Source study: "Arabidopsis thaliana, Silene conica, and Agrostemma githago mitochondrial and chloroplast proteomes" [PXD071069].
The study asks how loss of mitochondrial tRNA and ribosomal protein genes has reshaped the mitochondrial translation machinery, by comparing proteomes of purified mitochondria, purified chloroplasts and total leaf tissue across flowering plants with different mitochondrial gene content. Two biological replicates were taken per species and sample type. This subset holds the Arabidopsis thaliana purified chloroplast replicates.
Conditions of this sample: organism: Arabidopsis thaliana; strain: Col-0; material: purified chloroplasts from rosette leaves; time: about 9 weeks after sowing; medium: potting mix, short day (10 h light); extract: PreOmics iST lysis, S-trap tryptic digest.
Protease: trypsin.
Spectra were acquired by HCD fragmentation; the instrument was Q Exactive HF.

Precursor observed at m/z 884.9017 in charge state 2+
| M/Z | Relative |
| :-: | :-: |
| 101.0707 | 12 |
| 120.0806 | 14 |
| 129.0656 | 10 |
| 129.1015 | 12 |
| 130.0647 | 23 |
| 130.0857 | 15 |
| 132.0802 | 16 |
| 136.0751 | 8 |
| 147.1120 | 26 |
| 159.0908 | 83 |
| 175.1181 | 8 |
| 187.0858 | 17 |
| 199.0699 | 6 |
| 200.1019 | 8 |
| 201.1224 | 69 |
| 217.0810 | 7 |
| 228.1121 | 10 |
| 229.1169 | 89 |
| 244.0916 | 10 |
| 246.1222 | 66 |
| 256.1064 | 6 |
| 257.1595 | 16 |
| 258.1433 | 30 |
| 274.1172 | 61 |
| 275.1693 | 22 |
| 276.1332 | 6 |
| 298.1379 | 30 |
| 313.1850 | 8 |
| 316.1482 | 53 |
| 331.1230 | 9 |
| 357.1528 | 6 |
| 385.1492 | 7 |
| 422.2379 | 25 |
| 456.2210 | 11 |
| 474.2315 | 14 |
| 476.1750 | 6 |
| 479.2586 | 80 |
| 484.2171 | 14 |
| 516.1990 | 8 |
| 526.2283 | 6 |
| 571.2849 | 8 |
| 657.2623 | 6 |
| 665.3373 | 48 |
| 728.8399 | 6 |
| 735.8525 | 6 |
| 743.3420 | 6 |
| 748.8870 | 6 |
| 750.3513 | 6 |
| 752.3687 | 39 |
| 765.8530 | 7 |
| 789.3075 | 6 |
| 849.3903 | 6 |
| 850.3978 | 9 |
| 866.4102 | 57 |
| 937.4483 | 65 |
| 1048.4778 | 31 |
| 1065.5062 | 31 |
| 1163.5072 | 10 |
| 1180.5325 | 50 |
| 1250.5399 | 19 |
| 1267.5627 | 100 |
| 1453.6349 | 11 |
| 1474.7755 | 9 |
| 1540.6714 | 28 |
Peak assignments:
imm. Q 101.0707
imm. F 120.0806
y1-H2O 129.1015
y1-NH3 130.0857
y1 147.1120
imm. W 159.0908
internal ES-H2O 199.0699
internal QA 200.1019
a2 201.1224
internal ES 217.0810
b2 229.1169
internal DQ 244.0916
internal SW-CO 246.1222
internal SW-H2O 256.1064
y2-H2O 257.1595
y2-NH3 258.1433
internal SW 274.1172
y2 275.1693
internal FQ 276.1332
b3-H2O 298.1379
b3 316.1482
internal SDQ 331.1230
y3 422.2379
internal SWSD 476.1750
y4 479.2586
b4-H2O 484.2171
y5 665.3373
y6 752.3687
y7-NH3 849.3903
y7 866.4102
y8 937.4483
y9-NH3 1048.4778
y9 1065.5062
y10-NH3 1163.5072
y10 1180.5325
y11-NH3 1250.5399
y11 1267.5627
y12 1453.6349
y13 1540.6714
Putative peptide: VESWSDQANSWGFQK (very high)
Formula: C79H109N21O26; Precursor error: +2.0 ppm; Cleavages seen: 13 of 14; Order not fixed by the main ion series: V1-E2